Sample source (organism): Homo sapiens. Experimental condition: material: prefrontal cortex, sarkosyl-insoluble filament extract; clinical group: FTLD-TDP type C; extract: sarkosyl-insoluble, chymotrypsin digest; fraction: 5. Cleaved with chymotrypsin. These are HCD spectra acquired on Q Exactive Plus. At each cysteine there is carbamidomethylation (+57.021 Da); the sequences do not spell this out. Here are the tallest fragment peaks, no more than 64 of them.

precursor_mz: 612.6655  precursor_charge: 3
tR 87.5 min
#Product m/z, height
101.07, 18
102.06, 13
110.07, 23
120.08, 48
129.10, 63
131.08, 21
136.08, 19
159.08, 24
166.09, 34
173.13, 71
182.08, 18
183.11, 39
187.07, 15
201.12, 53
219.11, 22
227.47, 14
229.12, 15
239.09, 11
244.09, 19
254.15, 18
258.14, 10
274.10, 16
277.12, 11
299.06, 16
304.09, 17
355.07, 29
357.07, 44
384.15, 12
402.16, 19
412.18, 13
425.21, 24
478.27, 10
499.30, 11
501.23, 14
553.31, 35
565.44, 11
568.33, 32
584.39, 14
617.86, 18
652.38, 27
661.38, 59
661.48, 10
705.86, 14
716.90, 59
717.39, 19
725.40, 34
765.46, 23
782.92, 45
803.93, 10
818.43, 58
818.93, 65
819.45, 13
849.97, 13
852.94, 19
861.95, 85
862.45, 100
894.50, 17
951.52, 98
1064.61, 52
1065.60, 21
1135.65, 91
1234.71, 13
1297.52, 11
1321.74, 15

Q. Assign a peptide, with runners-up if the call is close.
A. ISADQSVALGELVKRSY
Confidence: 0.99

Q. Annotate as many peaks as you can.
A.
101.07: imm. Q
102.06: imm. E
131.08: int. SA-CO
136.08: imm. Y
159.08: int. SA
173.13: a2
182.08: y1
183.11: b2-H2O
187.07: int. AD
201.12: b2
244.09: int. DQ
254.15: b3-H2O
258.14: int. SVA
274.10: int. SAD
402.16: int. SADQ
425.21: y3
553.31: y4
568.33: y10++
617.86: y11++
652.38: y5
661.38: y12++
716.90: y13-NH3++
725.40: y13++
765.46: y6
782.92: y14++
818.43: y15++
818.93: y15++ isotope
819.45: b16-NH3++
852.94: y16-H2O++
861.95: y16++
862.45: y16++ isotope
894.50: y7
951.52: y8
1064.61: y9
1135.65: y10
1234.71: y11
1321.74: y12

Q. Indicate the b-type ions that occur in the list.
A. b2.

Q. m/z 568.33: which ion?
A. That peak, m/z 568.33, is y10++: the last 10 residues (ALGELVKRSY), charge 2+.